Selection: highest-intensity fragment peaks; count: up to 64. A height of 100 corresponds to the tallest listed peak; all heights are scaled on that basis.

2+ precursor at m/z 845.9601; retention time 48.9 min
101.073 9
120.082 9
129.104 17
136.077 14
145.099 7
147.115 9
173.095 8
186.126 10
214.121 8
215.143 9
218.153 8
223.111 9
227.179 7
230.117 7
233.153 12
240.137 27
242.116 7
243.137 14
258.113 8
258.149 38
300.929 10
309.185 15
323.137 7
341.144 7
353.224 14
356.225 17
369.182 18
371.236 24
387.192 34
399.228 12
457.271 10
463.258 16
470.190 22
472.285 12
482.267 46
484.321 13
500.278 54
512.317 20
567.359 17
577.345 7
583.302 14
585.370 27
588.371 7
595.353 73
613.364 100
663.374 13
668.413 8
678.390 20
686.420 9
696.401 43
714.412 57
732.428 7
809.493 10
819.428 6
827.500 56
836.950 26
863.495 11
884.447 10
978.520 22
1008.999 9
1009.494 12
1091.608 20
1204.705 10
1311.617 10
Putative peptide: QTQELLDTVSITTNK
Estimated probability: 0.90
Other possibilities: none found
Mods: none
Matched intensity: 15%
Neutral mass: 1689.906 Da
Fragment assignments: y(1) = 147.115, y(4) = 463.258, y(6) = 663.374, y(8) = 863.495, y(9) = 978.520, y(10) = 1091.608, y(11) = 1204.705, b(2) = 230.117, y(1)-H2O = 129.104, b(4)-NH3 = 470.190, a(1) = 101.073, precursor-H2O^2+ = 836.950

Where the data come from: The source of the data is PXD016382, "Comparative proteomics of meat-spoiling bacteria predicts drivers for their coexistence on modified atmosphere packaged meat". The protease used was trypsin. Mass spectrometer Q Exactive HF-X, fragmentation HCD.